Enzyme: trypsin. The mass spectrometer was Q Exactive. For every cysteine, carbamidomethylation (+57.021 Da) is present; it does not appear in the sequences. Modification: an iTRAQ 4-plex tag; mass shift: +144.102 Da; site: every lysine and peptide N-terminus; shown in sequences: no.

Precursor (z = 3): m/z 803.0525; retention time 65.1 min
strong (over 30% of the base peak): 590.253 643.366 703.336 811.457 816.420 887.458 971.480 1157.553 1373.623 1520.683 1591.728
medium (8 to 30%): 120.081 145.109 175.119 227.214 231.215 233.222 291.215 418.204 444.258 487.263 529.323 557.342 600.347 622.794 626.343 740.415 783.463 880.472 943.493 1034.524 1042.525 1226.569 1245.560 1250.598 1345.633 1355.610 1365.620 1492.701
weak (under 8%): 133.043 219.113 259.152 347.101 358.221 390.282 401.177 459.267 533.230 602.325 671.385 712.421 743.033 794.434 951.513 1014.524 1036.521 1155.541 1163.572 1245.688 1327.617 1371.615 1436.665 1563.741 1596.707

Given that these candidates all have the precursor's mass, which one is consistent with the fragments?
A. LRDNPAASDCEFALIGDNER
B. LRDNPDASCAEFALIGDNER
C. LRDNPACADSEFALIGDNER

C.

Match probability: 0.99
Ions assigned: 1157.55: b9; 1373.62: b11; 590.25: y5; 703.34: y6; 887.46: y8; 816.42: y7; 811.46: b6; 1520.68: b12; 971.48: b7; 1591.73: b13; 643.37: b4; 418.20: y3; 1034.52: y9; 1355.61: b11-H2O; 783.46: a6; 1345.63: a11; 529.32: b3; 1226.57: b10-H2O; 943.49: a7; 740.42: b5; 1250.60: y11; 120.08: imm F; 1042.53: b8; 175.12: y1; 622.79: b10++; 145.11: tag ion; 1365.62: y12; 1492.70: a12; 626.34: b4-NH3; 1014.52: a8; 1163.57: y10; 712.42: a5; 1563.74: a13; 1436.67: y13; 533.23: y4; 401.18: y3-NH3; 133.04: imm C(cam); 219.11: int. FA; 794.43: b6-NH3; 1596.71: y14; 347.10: int. CAD